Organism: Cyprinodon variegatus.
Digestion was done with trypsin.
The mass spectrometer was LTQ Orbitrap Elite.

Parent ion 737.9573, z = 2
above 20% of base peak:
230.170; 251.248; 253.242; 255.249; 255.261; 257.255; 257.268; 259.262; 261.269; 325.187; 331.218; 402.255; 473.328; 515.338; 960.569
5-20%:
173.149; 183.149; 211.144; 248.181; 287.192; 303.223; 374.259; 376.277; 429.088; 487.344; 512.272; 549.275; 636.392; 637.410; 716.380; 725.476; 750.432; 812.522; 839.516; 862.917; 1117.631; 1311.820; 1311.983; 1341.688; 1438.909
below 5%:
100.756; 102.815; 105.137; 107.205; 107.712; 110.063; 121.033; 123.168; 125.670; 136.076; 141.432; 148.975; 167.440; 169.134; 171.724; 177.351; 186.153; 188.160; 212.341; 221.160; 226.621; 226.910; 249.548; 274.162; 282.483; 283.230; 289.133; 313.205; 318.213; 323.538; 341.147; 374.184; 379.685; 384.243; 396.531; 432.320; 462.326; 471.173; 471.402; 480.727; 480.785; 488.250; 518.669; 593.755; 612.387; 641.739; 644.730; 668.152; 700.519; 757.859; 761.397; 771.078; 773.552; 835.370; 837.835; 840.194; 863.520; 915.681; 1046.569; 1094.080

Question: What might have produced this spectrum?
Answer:
1. [TMT6plex]-TALPINYPK[TMT6plex] [99%]

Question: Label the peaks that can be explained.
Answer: Imm-Y at 136.076, intact tag at 230.170, a1 at 303.223, int PIN at 325.187, b1 at 331.218, a2 at 374.259, y1 at 376.277, b2-H2O at 384.243, b2 at 402.255, y2 at 473.328, y6++ at 480.785, a3 at 487.344, int PINY at 488.250, b3 at 515.338, b4 at 612.387, y3 at 636.392, b5 at 725.476, y4 at 750.432, b6 at 839.516, y5 at 863.520, y6 at 960.569

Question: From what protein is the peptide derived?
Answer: Arylsulfatase B (A0A3Q2CYZ2), residues 498 to 506.

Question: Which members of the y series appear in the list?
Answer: y1, y2, y3, y4, y5 and y6.

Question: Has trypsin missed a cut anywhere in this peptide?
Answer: No missed sites.

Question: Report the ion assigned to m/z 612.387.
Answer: For m/z 612.387, the assignment is b4: the first 4 residues (TALP), charge 1+.